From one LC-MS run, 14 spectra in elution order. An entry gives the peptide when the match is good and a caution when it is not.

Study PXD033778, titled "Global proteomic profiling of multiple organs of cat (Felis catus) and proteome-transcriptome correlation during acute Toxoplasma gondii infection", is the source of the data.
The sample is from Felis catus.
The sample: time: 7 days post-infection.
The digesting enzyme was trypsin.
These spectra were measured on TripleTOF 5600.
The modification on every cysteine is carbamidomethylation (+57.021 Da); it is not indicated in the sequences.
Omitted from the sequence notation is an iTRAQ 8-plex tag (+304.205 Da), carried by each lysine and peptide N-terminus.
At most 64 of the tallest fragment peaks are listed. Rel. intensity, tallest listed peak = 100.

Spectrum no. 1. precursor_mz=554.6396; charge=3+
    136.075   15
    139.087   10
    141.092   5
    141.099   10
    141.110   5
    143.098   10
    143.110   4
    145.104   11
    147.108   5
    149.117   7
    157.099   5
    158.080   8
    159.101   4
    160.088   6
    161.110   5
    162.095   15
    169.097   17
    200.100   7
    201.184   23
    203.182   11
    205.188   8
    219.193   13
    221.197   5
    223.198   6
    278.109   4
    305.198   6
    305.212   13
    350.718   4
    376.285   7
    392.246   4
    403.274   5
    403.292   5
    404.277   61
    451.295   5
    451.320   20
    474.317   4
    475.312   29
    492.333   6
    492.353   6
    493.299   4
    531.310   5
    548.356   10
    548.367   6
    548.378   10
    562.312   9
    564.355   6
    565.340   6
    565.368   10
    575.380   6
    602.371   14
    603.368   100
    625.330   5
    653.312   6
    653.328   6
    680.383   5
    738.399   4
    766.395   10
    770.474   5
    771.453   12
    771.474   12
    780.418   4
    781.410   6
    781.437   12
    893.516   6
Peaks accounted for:
m/z 451.32: y1
m/z 136.08: immonium Y
m/z 602.37: y3-NH3
m/z 305.21: tag ion
m/z 766.40: b4
m/z 653.33: b3
m/z 548.37: y2
m/z 625.33: a3
m/z 392.25: b1
m/z 493.30: b2
Top hit: STCIYGGAPK
Posterior probability: 90%
Other possibilities: none
Formula: C59[13C]14H120N18[15N]2O21S
Theoretical neutral mass: 1660.9068 Da
Matched intensity: 15%
Neutral mass: 1660.897 Da

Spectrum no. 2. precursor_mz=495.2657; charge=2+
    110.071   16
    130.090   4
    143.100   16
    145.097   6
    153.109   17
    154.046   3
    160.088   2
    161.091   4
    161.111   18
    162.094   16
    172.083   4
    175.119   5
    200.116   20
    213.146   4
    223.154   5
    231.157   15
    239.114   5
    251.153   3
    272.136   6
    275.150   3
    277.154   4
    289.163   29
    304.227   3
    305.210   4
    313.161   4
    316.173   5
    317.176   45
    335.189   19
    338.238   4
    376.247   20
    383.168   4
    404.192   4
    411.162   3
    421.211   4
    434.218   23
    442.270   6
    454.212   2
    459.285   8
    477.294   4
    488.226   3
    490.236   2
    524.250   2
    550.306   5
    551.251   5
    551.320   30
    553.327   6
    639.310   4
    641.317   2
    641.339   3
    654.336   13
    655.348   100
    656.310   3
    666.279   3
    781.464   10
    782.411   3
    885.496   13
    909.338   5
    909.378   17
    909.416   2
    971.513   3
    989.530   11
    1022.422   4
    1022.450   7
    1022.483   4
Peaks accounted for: no assignments
Top hit: no confident match
Neutral mass: 988.517 Da

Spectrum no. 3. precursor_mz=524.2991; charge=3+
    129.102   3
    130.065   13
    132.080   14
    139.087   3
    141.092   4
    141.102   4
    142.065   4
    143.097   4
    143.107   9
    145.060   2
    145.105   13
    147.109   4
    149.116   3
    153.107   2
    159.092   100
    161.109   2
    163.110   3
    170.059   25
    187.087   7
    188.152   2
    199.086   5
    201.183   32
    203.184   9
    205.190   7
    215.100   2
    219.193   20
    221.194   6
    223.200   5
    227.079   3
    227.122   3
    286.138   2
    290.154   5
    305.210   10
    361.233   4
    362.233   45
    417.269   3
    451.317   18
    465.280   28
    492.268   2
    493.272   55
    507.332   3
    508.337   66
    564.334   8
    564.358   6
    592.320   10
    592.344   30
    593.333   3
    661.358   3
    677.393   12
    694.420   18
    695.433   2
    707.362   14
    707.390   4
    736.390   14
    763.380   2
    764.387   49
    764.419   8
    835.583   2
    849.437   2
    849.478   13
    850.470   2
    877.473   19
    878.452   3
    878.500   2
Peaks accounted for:
m/z 159.09: immonium W
m/z 508.34: y2
m/z 362.23: b1
m/z 877.47: b5
m/z 694.42: y3
m/z 451.32: y1
m/z 677.39: y3-NH3
m/z 305.21: tag ion
Top hit: GERETWGK
Posterior probability: 35%
Other possibilities: none
Neutral mass: 1569.875 Da

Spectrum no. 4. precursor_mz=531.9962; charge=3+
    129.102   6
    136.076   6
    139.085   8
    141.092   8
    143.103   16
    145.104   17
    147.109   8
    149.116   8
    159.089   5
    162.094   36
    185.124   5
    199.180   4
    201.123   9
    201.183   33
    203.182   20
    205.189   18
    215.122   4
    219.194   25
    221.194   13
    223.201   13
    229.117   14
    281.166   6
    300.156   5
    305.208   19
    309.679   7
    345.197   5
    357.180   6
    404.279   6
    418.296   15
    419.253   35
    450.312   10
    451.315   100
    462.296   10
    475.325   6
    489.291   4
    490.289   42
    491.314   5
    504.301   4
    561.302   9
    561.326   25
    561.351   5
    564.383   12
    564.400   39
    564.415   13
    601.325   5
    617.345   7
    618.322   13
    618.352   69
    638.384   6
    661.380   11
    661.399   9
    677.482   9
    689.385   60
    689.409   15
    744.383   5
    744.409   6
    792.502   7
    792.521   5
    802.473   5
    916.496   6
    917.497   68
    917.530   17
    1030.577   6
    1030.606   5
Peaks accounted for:
m/z 451.32: y1
m/z 618.35: b4
m/z 917.50: b7
m/z 689.39: b5
m/z 490.29: b2
m/z 564.40: y2
m/z 419.25: b1
m/z 561.33: b3
m/z 229.12: internal LD
m/z 462.30: a2
m/z 677.48: y3
m/z 201.12: internal LD-CO
m/z 792.50: y4
m/z 1030.58: b8
m/z 300.16: internal ALD
m/z 601.33: b4-NH3
m/z 802.47: b6
Top hit: NAAGALDLLK
Posterior probability: 99%
Other possibilities: none
Formula: C57[13C]14H124N18[15N]2O20
Theoretical neutral mass: 1592.9711 Da
Matched intensity: 51%
Neutral mass: 1592.967 Da

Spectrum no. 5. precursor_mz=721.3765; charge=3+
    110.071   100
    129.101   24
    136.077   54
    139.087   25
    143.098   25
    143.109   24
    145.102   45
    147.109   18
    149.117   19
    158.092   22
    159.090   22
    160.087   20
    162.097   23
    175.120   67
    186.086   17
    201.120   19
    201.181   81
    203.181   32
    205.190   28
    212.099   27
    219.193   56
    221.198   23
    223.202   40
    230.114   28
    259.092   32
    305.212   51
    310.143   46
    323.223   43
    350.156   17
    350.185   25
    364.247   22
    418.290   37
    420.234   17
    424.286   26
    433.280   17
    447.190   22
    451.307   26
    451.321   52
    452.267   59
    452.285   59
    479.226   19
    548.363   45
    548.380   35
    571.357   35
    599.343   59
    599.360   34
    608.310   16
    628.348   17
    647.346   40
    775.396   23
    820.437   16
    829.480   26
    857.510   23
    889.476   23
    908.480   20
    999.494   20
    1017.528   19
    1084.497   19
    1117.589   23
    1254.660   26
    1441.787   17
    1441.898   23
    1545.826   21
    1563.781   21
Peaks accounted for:
m/z 110.07: immonium H
m/z 175.12: y1
m/z 452.29: b1
m/z 599.34: b2
m/z 305.21: tag ion
m/z 310.14: internal PPD
m/z 647.35: y5
m/z 571.36: a2
m/z 424.29: a1
m/z 1254.66: y10
m/z 775.40: y6
m/z 1117.59: y9
m/z 158.09: y1-NH3
m/z 1563.78: y13
m/z 999.49: y8-NH3
m/z 908.48: b5
Top hit: FFPPDHTQLQEELTR
Posterior probability: 99%
Other possibilities: none
Formula: C91[13C]7H148N25[15N]O29
Theoretical neutral mass: 2161.1111 Da
Matched intensity: 32%
Neutral mass: 2161.108 Da

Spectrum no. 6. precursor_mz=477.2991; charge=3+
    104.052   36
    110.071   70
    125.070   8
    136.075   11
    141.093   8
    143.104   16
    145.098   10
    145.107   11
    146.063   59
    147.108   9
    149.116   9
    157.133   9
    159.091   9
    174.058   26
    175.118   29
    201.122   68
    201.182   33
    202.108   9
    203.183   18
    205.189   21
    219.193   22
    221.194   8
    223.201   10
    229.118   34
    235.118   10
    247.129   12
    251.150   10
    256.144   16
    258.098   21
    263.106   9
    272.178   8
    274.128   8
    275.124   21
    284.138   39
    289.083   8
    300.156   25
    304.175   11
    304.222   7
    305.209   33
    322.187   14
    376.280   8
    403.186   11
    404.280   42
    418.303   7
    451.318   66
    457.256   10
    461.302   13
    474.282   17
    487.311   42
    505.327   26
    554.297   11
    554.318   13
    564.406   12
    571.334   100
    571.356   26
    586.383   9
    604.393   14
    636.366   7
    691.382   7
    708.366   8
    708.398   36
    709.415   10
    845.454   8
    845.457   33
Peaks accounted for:
m/z 451.32: y1
m/z 487.31: b2-H2O
m/z 404.28: b1
m/z 505.33: b2
m/z 604.39: b3
m/z 564.41: y2
m/z 586.38: b3-H2O
Top hit: VTVFDLK
Posterior probability: 55%
Other possibilities: none
Neutral mass: 1428.875 Da

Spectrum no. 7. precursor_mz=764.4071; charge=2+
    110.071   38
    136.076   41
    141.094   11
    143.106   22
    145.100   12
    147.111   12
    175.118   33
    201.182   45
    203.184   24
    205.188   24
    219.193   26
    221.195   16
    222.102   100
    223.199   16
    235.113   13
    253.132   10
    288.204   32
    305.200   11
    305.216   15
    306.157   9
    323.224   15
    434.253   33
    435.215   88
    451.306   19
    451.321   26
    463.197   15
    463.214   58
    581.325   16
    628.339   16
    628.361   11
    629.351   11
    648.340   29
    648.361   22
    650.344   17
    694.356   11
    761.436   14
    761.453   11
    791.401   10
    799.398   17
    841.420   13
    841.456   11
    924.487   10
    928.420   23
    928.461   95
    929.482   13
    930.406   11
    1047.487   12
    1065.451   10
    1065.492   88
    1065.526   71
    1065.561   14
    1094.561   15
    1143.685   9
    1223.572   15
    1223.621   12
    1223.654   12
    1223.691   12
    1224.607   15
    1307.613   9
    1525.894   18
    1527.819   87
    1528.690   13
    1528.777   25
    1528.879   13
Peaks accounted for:
m/z 1527.82: precursor
m/z 434.25: b1
m/z 451.32: y1
m/z 799.40: b4
m/z 650.34: b3-H2O
m/z 581.33: b2
m/z 1094.56: y6
m/z 929.48: y5-H2O
Top hit: EFSMMFK
Posterior probability: 90%
Other possibilities: none
Formula: C56[13C]14H110N14[15N]2O17S2
Theoretical neutral mass: 1526.8087 Da
Matched intensity: 14%
Neutral mass: 1526.800 Da

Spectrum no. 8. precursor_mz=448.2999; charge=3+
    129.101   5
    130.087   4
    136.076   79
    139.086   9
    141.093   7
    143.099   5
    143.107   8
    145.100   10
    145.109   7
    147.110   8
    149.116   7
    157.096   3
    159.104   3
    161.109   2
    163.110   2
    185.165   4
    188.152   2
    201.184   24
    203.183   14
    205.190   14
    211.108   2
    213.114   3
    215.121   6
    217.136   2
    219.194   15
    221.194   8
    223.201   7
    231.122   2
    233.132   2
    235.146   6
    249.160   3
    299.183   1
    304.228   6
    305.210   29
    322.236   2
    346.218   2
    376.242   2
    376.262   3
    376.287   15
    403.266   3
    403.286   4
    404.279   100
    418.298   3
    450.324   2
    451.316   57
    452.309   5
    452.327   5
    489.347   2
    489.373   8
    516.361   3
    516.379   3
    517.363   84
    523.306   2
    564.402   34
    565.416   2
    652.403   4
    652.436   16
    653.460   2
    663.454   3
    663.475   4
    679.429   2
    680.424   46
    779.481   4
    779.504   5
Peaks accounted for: no assignments
Top hit: no reliable match
Neutral mass: 1341.878 Da

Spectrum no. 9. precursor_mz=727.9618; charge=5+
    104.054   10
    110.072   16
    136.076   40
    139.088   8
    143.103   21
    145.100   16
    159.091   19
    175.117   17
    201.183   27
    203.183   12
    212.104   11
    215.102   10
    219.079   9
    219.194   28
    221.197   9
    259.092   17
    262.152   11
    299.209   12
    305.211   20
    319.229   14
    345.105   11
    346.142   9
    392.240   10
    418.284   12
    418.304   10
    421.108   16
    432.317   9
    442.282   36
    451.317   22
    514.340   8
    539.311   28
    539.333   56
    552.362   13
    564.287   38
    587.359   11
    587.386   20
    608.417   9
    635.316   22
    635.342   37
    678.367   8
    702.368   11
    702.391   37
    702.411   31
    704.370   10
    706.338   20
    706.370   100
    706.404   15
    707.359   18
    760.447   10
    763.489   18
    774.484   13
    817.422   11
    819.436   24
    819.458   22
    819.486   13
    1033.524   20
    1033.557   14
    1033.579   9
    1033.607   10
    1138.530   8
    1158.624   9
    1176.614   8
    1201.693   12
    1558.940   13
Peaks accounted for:
m/z 706.37: b5
m/z 539.33: y5
m/z 136.08: immonium Y
m/z 564.29: b3
m/z 635.34: b4
m/z 702.39: y6
m/z 442.28: y4
m/z 819.46: b6
m/z 587.39: internal PGK
m/z 1033.52: y9-H2O
m/z 305.21: tag ion
m/z 175.12: y1
m/z 1033.56: b8
m/z 817.42: y7
m/z 392.24: b1
m/z 104.05: immonium M
m/z 1138.53: y10
m/z 1176.61: b17-NH3++
Top hit: SGDAAIVDM[Oxidation]VPGKPM[Oxidation]CVESFSDYPPLGR
Posterior probability: 85%
Other possibilities: none
Formula: C144[13C]14H251N39[15N]2O50S3
Theoretical neutral mass: 3634.7931 Da
Matched intensity: 43%
Neutral mass: 3634.773 Da

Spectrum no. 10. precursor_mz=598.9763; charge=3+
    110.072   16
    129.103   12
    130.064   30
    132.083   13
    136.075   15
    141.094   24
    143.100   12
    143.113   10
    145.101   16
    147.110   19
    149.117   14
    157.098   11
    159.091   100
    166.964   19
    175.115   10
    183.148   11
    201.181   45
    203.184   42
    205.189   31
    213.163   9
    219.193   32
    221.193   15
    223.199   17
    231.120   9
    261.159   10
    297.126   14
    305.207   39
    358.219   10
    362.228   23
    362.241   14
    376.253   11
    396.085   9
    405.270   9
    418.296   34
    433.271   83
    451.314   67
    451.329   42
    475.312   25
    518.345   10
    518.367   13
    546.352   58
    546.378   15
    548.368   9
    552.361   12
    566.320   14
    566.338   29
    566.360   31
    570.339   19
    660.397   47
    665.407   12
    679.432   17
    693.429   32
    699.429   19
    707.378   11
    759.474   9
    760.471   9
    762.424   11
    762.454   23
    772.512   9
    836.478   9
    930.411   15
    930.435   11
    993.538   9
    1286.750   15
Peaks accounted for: no assignments
Top hit: no reliable match
Neutral mass: 1793.907 Da

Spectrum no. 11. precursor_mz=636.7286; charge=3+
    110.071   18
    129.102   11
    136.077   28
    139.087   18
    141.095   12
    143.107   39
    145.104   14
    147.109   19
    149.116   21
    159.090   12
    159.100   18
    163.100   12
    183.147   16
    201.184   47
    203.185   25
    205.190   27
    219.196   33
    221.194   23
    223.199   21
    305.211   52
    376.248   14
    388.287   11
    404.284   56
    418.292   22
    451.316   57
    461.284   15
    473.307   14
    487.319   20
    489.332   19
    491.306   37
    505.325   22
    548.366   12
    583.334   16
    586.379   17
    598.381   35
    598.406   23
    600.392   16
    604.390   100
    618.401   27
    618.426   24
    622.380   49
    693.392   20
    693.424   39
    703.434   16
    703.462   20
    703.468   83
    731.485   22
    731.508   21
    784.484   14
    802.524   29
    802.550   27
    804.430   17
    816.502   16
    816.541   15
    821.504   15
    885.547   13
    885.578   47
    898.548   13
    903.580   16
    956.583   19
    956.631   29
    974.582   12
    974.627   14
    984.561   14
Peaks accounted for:
m/z 604.39: b3
m/z 703.47: b4
m/z 451.32: y1
m/z 404.28: b1
m/z 305.21: tag ion
m/z 622.38: y3
m/z 885.58: b6-H2O
m/z 693.42: y4
m/z 491.31: b2
m/z 586.38: b3-H2O
m/z 903.58: b6
m/z 816.54: b5
m/z 974.63: b7
m/z 473.31: b2-H2O
Top hit: VSLVLSALQAGNK
Posterior probability: 99%
Other possibilities: none
Formula: C71[13C]14H150N22[15N]2O24
Theoretical neutral mass: 1907.1665 Da
Matched intensity: 37%
Neutral mass: 1907.164 Da

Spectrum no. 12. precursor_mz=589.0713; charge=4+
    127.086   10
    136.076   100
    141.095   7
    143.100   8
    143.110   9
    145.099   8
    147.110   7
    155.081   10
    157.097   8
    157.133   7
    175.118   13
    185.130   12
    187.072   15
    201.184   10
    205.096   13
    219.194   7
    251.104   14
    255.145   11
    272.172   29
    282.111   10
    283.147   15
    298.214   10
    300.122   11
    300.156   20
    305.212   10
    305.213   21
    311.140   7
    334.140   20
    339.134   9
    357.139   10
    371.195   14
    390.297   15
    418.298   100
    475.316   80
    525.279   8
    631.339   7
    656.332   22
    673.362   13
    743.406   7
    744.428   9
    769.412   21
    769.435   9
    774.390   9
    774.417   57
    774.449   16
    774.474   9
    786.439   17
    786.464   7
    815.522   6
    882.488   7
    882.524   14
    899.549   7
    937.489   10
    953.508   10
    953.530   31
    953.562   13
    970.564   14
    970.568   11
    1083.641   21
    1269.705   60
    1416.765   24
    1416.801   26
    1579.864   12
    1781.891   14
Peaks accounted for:
m/z 136.08: immonium Y
m/z 418.30: b1
m/z 475.32: b2
m/z 1269.71: y11
m/z 774.42: b5
m/z 953.53: y8-NH3
m/z 272.17: y2
m/z 1416.77: y12
m/z 656.33: y5-NH3
m/z 1083.64: y9
m/z 769.41: y6-NH3
m/z 300.16: internal GEI
m/z 334.14: internal FGE
m/z 786.44: y6
m/z 187.07: internal GE
m/z 390.30: a1
m/z 970.56: y8
m/z 1781.89: y15
m/z 205.10: internal FG
m/z 175.12: y1
m/z 673.36: y5
m/z 1579.86: y13
m/z 255.15: y2-NH3
m/z 298.21: internal IAL
m/z 305.21: tag ion
m/z 155.08: internal GP
m/z 357.14: internal GPSD
m/z 937.49: b6
m/z 127.09: internal GP-CO
m/z 525.28: y4-NH3
m/z 311.14: internal YF
m/z 882.49: y7-NH3
Top hit: LGPSDYFGEIALLMNRPR
Posterior probability: 99%
Other possibilities: none
Formula: C99[13C]7H169N28[15N]O29S
Theoretical neutral mass: 2352.2567 Da
Matched intensity: 71%
Neutral mass: 2352.256 Da

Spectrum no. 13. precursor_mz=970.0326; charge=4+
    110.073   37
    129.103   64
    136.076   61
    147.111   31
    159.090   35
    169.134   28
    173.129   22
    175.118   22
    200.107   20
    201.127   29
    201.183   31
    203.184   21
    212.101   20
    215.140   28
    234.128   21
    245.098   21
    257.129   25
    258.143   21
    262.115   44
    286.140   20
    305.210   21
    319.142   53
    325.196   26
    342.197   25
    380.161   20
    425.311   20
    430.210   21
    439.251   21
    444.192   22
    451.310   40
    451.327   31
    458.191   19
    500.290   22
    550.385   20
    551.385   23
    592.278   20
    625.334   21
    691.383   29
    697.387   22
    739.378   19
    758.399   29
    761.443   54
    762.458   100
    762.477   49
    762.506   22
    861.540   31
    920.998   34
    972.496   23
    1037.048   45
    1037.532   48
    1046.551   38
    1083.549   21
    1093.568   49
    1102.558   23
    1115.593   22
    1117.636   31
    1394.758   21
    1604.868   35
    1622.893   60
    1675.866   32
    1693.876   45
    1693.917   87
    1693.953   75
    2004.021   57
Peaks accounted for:
m/z 762.46: y4
m/z 1693.92: b13
m/z 136.08: immonium Y
m/z 1622.89: b12
m/z 2004.02: b15
m/z 1093.57: b17-H2O++
m/z 1037.53: b16-NH3++
m/z 1037.05: b16-H2O++
m/z 451.31: y1
m/z 1604.87: b12-H2O
m/z 921.00: b14++
m/z 1675.87: b13-H2O
m/z 861.54: y5
m/z 1117.64: y8
m/z 691.38: b4
m/z 1102.56: b17++
m/z 258.14: internal GLS
m/z 305.21: tag ion
m/z 550.39: y2
Top hit: ASLDRPFTSLETAFYSIVGLSSLGAQVPDVK
Posterior probability: 90%
Other possibilities: none
Formula: C162[13C]14H282N42[15N]2O53
Theoretical neutral mass: 3876.1134 Da
Matched intensity: 39%
Neutral mass: 3876.101 Da

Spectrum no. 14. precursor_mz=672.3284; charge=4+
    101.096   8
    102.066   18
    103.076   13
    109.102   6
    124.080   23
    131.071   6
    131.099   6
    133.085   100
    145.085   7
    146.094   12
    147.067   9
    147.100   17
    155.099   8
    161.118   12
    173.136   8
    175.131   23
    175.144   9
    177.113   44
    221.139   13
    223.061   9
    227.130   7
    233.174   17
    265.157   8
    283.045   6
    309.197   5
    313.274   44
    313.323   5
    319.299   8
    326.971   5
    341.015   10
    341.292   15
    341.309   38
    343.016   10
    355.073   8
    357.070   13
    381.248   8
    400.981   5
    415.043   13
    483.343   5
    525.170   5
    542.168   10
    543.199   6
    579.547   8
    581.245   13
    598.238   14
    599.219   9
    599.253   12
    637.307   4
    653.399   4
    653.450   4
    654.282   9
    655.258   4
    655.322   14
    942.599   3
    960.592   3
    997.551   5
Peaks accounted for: no assignments
Top hit: unidentified
Neutral mass: 2685.284 Da